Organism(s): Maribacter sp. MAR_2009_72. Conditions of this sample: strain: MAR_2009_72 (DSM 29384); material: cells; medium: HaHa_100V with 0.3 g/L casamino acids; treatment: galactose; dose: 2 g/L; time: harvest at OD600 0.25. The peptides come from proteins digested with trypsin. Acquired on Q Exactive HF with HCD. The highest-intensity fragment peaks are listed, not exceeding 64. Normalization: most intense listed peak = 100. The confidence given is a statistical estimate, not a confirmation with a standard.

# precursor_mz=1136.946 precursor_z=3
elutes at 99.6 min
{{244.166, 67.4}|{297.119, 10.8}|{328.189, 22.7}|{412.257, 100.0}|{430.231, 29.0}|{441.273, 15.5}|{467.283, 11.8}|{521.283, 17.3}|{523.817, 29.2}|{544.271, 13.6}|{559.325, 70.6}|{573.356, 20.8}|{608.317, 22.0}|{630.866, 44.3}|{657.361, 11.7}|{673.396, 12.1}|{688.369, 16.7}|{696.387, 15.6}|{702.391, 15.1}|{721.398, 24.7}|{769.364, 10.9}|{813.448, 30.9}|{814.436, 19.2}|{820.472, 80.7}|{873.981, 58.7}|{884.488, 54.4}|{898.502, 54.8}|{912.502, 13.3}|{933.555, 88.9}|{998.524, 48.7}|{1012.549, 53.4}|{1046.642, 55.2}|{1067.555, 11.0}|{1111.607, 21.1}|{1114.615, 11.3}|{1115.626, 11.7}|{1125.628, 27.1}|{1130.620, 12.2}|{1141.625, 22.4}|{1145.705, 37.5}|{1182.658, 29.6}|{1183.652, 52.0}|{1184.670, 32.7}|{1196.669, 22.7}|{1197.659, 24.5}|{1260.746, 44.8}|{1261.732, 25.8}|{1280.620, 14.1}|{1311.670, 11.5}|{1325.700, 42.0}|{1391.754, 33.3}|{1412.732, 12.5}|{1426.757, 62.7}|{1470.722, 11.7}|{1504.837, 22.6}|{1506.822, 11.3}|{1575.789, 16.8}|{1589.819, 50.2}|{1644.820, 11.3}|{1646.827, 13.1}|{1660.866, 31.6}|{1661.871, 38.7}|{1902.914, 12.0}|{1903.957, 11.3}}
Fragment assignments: 244.166: y(2), 412.257: y(4), 559.325: y(5), 688.369: y(6), 884.488: y(8), 998.524: y(9), 1111.607: y(10), 1182.658: y(11), 1311.670: y(12), 1412.732: y(13), 1575.789: y(14), 1646.827: y(15), 521.283: b(5), 608.317: b(6), 721.398: b(7), 820.472: b(8), 933.555: b(9), 467.283: b(9)²⁺, 1046.642: b(10), 523.817: b(10)²⁺, 1145.705: b(11), 573.356: b(11)²⁺, 1260.746: b(12), 630.866: b(12)²⁺, 328.189: LVD internal, 441.273: ILVD internal
Candidate: IAQAHSLVILVDM[Oxidation]IGNAAYTEALNPVEFPAPK (probable)
Modifications: oxidation on M13; Molecular formula: C155H246N38O46S; Theoretical neutral mass: 3407.7799 Da; Explained intensity: 51%; Observed mass: 3407.816 Da